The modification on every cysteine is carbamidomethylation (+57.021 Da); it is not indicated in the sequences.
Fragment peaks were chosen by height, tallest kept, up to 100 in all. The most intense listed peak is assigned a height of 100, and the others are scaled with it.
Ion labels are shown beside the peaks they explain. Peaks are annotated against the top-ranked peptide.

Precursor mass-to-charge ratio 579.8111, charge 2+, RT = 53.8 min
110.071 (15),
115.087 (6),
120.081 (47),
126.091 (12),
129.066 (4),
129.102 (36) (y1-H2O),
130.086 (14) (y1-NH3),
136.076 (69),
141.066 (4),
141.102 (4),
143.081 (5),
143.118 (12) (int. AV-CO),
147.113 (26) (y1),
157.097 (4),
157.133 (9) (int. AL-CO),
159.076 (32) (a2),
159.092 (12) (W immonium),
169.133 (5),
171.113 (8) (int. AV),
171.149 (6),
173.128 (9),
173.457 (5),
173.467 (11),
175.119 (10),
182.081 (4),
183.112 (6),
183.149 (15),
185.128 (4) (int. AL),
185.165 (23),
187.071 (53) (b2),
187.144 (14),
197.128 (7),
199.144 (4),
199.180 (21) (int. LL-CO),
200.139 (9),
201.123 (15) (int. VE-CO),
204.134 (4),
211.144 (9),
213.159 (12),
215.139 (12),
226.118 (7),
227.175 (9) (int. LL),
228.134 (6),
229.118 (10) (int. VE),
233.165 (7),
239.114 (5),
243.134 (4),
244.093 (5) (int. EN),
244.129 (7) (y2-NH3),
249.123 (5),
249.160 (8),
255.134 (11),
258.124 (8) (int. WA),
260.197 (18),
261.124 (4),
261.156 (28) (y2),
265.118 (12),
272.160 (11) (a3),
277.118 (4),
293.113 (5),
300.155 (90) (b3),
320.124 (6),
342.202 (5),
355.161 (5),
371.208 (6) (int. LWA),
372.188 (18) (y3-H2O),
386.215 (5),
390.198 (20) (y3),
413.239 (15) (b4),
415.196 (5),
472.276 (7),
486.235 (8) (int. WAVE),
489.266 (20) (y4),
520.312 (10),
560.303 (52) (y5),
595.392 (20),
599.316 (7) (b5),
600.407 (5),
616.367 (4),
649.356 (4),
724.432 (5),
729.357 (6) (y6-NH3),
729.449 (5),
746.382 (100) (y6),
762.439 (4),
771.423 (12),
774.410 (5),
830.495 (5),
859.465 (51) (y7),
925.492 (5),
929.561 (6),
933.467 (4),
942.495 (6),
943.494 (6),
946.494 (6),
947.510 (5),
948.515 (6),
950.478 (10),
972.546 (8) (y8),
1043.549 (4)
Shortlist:
#1 DALLWAVENK (firm, 99%)
Modified residues: none; Formula: C53H83N13O16; Monoisotopic mass: 1157.6081 Da; Precursor error: -0.4 ppm; Backbone bonds with an ion: 8 of 9; Observed mass: 1157.608 Da

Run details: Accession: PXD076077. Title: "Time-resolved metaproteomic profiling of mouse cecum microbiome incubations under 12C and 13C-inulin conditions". Digestion of the proteins employed trypsin. For these measurements the instrument was Orbitrap Fusion and fragmentation was done by HCD.